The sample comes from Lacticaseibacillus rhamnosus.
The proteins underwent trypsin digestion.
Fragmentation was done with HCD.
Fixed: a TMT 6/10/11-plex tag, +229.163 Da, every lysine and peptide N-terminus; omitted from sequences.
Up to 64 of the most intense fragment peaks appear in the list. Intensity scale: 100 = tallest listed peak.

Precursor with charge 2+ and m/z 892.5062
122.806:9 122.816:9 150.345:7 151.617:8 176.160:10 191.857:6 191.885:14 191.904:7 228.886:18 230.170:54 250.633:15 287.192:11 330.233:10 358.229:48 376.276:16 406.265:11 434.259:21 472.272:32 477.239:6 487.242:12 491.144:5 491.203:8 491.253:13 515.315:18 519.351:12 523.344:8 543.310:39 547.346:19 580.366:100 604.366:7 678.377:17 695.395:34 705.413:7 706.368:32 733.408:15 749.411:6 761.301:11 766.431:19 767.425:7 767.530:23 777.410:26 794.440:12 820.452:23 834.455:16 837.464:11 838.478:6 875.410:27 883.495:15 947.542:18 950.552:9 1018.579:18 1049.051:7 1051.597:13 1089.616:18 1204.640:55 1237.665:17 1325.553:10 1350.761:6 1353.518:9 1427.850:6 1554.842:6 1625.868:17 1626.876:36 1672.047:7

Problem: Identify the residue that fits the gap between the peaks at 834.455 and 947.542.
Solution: The difference is 113.087, which corresponds to leucine or isoleucine (L/I), residue mass 113.084.

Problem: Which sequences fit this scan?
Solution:
1. GFIGETLAAN[Deamidated]GFK, probability 99%

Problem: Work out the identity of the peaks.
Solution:
tag ion: 230.170
b1: 287.192
y1: 376.276
a2: 406.265
b2: 434.259
a3: 519.351
y2: 523.344
b3: 547.346
y3: 580.366
b4: 604.366
y4: 695.395
a5: 705.413
b5: 733.408
y12^2: 749.411
y5: 766.431
b6: 834.455
y6: 837.464
prec-H2O^2: 883.495
b7: 947.542
y7: 950.552
b8: 1018.579
y8: 1051.597
b9: 1089.616
b10: 1204.640
y10: 1237.665